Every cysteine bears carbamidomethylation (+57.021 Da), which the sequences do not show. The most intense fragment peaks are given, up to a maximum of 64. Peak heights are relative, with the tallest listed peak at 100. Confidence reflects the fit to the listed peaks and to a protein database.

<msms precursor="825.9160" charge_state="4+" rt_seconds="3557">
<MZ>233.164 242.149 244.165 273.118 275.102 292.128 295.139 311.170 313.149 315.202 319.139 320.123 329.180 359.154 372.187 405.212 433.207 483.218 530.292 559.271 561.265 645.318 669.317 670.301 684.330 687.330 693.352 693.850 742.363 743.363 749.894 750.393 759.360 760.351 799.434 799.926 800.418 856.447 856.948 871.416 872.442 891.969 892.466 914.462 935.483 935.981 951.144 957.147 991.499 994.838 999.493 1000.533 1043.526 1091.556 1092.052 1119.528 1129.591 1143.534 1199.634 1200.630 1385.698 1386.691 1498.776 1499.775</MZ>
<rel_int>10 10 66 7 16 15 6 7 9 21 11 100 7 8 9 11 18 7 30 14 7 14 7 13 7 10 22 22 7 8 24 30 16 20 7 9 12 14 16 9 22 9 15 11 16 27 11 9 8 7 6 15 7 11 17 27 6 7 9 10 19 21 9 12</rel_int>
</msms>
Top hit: N(+0.98)GFIQSLKDDPSQSANVLGEAQKLNDSQAPK
Confidence: 95%
Molecular formula: C140H226N40O52
Calculated monoisotopic mass: 3299.6270 Da
Backbone bonds with an ion: 19 of 30
Taxon: Staphylococcus aureus
Order not shown by the fragments: N1-G2, S6-D10, P11-Q13, G19-E20, A21-Q22, S27-Q28, P30-K31
Marked peaks: 244.165 y_2 | 315.202 y_3 | 530.292 y_5 | 645.318 y_6 | 759.360 y_7 | 872.442 y_8 | 1000.533 y_9 | 1199.634 y_11 | 1385.698 y_13 | 693.352 y_13²⁺ | 1498.776 y_14 | 749.894 y_14²⁺ | 799.434 y_15²⁺ | 856.447 y_16²⁺ | 891.969 y_17²⁺ | 935.483 y_18²⁺ | 1091.556 y_21²⁺ | 1043.526 y_29³⁺ | 320.123 b_3 | 433.207 b_4 | 561.265 b_5 | 1119.528 b_10 | 743.363 b_7-H2O | 292.128 a_3 | 405.212 a_4 | 242.149 int IQ | 273.118 int SAN | 295.139 int PSQ-H2O | 311.170 int IQS-H2O | 313.149 int PSQ | 329.180 int IQS | 359.154 int KDD | 372.187 int SANV | 693.850 y_13²⁺ M+1 | 750.393 y_14²⁺ M+1 | 856.948 y_16²⁺ M+1 | 892.466 y_17²⁺ M+1 | 935.981 y_18²⁺ M+1 | 1092.052 y_21²⁺ M+1 | 1200.630 y_11 M+1 | 1386.691 y_13 M+1 | 1499.775 y_14 M+1

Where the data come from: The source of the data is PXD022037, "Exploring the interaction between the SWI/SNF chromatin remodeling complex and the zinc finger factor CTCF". The sample derives from Homo sapiens. Recorded for this sample: strain: WiT49; material: cell lysate immunoprecipitate; genotype: CTCF overexpression; treatment: anti-CTCF immunoprecipitation; lysate pretreatment: Benzonase. The enzyme used for digestion was trypsin. The instrument in this experiment was Q Exactive HF; ions were fragmented by HCD.